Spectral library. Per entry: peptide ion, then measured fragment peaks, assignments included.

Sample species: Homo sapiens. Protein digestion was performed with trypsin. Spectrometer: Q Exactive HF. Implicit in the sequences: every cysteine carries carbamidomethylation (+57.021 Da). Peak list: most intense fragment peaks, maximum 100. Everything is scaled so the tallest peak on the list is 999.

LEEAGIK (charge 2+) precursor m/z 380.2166
101.072 25, 101.107 16 = imm(K)
102.055 34 = imm(E), 104.053 40
110.072 300, 112.087 14
116.071 21, 117.743 18
119.049 25, 120.081 103
129.066 24, 129.102 473 = y1-H2O
130.087 139 = y1-NH3, 136.076 999
143.118 30, 147.113 177 = y1
158.092 40, 166.061 20
171.112 186, 175.119 448
185.165 29, 186.124 23
187.109 26, 187.144 110
193.098 78, 197.129 28
199.181 36, 204.135 109
213.135 28, 215.139 184 = a2
218.620 16, 219.124 17
221.091 17, 240.097 24
240.134 64, 241.084 31
243.134 27 = b2, 248.161 70
249.161 22, 251.150 24
252.146 35, 257.139 22
258.108 70, 258.144 60
260.197 81 = y2, 269.113 16
275.172 148, 283.143 74
285.134 32, 295.152 87
312.177 237, 323.175 36
333.048 17, 334.175 26
369.140 107, 370.244 31 = y4-H2O
371.231 86 = y4-NH3, 387.145 59
388.255 106 = y4, 419.212 20
425.261 256, 435.237 36
436.236 87, 437.245 54
445.315 30, 450.256 71
471.302 29, 474.303 25
499.286 63 = y5-H2O, 501.340 86
517.297 133 = y5, 541.247 19
546.300 31, 571.299 19
588.323 155, 597.327 24
628.219 21, 628.323 127
635.304 19, 645.346 651
646.342 357 = y6, 657.317 20
Assignment confidence: 95%

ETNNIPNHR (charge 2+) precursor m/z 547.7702
102.055 45 = a1, 102.145 41
110.072 90 = imm(H), 129.102 337
134.615 52, 136.076 331
140.070 53, 175.119 359 = y1
208.404 66, 213.084 52 = b2-H2O
220.746 37, 229.091 51 = internal NN
306.027 78, 396.151 94
459.179 53 = b4, 506.246 164 = y4-NH3
523.275 999 = y4, 530.248 68
739.304 54, 750.398 66 = y6
864.446 77 = y7
Assignment confidence: 99%

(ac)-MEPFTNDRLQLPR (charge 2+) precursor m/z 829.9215
102.055 87 = imm(E), 104.053 63 = imm(M)
104.800 60, 120.081 78 = imm(F)
129.102 67, 136.075 64
137.800 60, 146.063 76 = a1
174.059 70 = b1, 175.120 111 = y1
216.097 85 = internal TN, 227.287 64
255.145 126 = y2-NH3, 272.172 237 = y2
368.232 67 = y3-NH3, 385.255 71 = y3
391.754 650 = y6 2+, 391.803 78
392.251 82, 513.318 75 = y4
670.365 151 = y11-NH3 2+, 678.873 999 = y11 2+
820.916 87 = p-H2O 2+, 821.411 148 = p-NH3 2+
923.280 67, 994.543 80 = y8-NH3
1095.588 82 = y9-NH3, 1104.439 65
1339.708 84 = y11-NH3, 1387.659 114 = b11
1600.968 70
Assignment confidence: 99%

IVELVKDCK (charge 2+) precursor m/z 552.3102
102.665 148, 103.077 164
110.072 740, 110.561 142
117.280 158, 120.081 161
129.102 889 = y1-H2O, 134.635 158
136.076 280, 147.112 585 = y1
175.118 222, 183.112 169
185.165 999 = a2, 191.324 136
201.123 212, 202.083 217
208.781 243, 213.160 248 = b2
225.968 137, 231.644 152
270.144 150, 307.142 285 = y2
342.202 213 = b3, 386.622 150
422.169 186 = y3, 483.465 140
512.266 248, 729.003 140
758.420 481, 891.457 458 = y7
928.510 155
Assignment confidence: 99%